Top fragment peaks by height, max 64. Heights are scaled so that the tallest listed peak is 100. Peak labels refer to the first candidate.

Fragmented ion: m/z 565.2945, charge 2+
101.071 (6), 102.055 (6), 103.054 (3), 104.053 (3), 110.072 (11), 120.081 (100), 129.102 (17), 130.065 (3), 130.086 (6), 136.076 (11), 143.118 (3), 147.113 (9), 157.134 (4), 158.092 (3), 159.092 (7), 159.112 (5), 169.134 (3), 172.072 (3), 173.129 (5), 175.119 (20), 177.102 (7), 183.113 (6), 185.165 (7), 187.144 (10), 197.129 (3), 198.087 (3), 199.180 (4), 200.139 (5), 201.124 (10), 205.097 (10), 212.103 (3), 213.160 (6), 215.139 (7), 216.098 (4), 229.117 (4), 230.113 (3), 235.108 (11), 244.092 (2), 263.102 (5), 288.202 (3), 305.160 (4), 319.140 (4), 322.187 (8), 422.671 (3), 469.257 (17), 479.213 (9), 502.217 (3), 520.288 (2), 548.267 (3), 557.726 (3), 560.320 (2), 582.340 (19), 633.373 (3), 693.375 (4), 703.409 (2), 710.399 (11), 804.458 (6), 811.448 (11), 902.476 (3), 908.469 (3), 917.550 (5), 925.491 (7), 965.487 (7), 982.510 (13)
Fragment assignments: y1 175.12, y2 322.19, y3 469.26, y4 582.34, y5 710.40, y6 811.45, y7 925.49, y8 982.51, b2 205.10, b3 319.14, y1-NH3 158.09, y2-NH3 305.16, y5-NH3 693.38, y7-NH3 908.47, y8-NH3 965.49, a2 177.10, internal GN 172.07, internal NT-H2O 198.09, internal TQ-H2O 212.10, internal NT 216.10, internal TQ 230.11, immonium Q 101.07, immonium F 120.08
Best candidate: FGNTQIFFR 0.99
Modifications: none
Molecular formula: C54H76N14O13
Monoisotopic mass: 1128.5716 Da
Intensity explained: 55%
Bonds covered: 8 of 8

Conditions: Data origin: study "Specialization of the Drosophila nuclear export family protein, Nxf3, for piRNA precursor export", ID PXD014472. Organism(s): Drosophila melanogaster. Recorded for this sample: strain: w1118; material: ovary; genotype: wild type (control); time: 3-5 days old; treatment: Nxf3 immunoprecipitation; extract: anti-Nxf3 immunoprecipitate, on-bead trypsin digest. The proteins were cleaved with trypsin. The instrument was Q Exactive HF, and the fragmentation method was HCD.